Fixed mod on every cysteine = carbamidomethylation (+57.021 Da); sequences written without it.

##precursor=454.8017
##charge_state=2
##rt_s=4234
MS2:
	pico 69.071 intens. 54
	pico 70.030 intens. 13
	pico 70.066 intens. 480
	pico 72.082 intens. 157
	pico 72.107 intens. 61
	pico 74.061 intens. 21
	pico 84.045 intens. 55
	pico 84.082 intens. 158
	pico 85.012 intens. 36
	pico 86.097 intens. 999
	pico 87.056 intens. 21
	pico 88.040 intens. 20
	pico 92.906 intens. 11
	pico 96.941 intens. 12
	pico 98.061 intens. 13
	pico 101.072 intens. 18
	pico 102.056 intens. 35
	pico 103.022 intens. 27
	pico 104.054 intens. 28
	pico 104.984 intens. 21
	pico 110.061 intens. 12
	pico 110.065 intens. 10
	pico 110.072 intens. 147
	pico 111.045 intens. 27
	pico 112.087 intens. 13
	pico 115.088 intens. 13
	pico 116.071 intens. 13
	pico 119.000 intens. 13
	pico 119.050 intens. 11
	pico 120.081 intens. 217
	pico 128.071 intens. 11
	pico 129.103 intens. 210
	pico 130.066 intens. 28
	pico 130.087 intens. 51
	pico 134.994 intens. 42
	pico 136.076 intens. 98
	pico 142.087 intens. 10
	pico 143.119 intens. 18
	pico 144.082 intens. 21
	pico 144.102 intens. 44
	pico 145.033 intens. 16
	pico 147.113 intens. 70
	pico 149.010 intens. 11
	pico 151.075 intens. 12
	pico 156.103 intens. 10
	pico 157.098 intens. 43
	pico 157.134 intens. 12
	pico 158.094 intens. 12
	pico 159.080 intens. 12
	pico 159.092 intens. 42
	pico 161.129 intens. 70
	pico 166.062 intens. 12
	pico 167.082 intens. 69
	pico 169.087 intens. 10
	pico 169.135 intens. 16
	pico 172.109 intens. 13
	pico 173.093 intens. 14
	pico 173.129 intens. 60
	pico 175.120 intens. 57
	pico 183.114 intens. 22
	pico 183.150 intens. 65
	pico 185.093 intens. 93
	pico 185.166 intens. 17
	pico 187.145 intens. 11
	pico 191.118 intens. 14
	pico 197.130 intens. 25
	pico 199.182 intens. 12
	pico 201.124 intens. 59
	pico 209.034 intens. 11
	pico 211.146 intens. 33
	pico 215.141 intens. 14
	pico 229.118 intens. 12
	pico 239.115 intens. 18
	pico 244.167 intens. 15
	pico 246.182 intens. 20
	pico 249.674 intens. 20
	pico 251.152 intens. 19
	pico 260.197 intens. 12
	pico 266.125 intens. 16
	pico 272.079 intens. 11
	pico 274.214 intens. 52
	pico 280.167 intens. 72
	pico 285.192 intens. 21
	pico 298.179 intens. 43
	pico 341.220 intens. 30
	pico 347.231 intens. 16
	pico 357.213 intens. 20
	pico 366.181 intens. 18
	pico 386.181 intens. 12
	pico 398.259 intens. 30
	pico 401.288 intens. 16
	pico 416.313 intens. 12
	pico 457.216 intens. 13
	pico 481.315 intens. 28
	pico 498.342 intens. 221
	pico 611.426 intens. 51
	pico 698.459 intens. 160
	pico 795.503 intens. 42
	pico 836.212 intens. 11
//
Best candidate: LPSLPVLR(+14.02) (confidence 40%)
Assignments:
ion	m/z
y3	401.288
y4	498.342
y4 2+	249.674
y5	611.426
y6	698.459
y7 2+	398.259
b2	211.146
b3	298.179
y1-NH3	172.109
y2-NH3	285.192
y4-NH3	481.315
y6-NH3 2+	341.220
b3-H2O	280.167
a2	183.150
int(PS-CO)	157.098
int(PS-H2O)	167.082
int(PV-CO)	169.135
int(SL-CO)	173.129
int(SL-H2O)	183.114
int(PS)	185.093
int(PV)	197.130
int(SL)	201.124
immonium P	70.066
immonium V	72.082
immonium L/I	86.097

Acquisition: The study covers Candidatus Kuenenia stuttgartensis and Candidatus Brocadia sapporoensis. Sample details: material: enrichment culture biomass. Peptides were produced with trypsin as the protease. Peptides were fragmented with HCD and the spectra were recorded on Q Exactive.